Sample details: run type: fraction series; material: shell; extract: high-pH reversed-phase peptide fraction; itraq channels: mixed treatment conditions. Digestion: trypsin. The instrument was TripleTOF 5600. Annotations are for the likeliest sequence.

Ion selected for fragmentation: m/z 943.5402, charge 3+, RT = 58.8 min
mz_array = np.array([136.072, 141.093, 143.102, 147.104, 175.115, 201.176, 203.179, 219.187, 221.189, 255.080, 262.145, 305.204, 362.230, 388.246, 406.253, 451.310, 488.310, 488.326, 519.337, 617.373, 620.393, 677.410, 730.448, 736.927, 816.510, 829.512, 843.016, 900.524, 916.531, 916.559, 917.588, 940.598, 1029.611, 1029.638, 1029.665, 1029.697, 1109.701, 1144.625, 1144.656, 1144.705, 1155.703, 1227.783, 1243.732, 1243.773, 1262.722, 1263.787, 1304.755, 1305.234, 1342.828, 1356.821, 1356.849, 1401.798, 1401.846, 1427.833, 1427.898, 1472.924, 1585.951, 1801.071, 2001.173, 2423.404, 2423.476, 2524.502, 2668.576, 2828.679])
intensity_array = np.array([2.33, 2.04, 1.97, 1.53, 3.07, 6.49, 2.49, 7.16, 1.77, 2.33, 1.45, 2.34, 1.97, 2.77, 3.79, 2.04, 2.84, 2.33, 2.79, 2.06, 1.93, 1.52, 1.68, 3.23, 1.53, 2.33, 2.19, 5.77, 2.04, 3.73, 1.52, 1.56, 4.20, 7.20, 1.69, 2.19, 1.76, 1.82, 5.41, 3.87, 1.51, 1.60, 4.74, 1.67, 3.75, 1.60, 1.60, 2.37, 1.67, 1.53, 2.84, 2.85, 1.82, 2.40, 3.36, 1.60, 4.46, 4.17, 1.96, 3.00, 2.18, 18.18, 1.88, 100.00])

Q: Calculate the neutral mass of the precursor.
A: 2827.599 Da; that is (m/z − 1.00728) times 3.

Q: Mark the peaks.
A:
mz,ion
175.115,y1
406.253,b1
488.326,y4
519.337,b2
617.373,y5
620.393,b3
677.410,b4
730.448,y6
736.927,b8(2+)
829.512,y7
843.016,b10(2+)
900.524,b11(2+)
916.559,y8
1029.638,y9
1109.701,b5
1144.656,y10
1243.732,y11
1356.821,y12
1401.798,b7
1427.833,y13
1585.951,b9
2423.404,y19

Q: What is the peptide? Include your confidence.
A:
1. [+304.2054]-TITGK[+304.2054]YEALVDISVIEILSR | 99%

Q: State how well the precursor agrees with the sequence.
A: The calculated m/z is 943.5579, so the error is -18.8 ppm.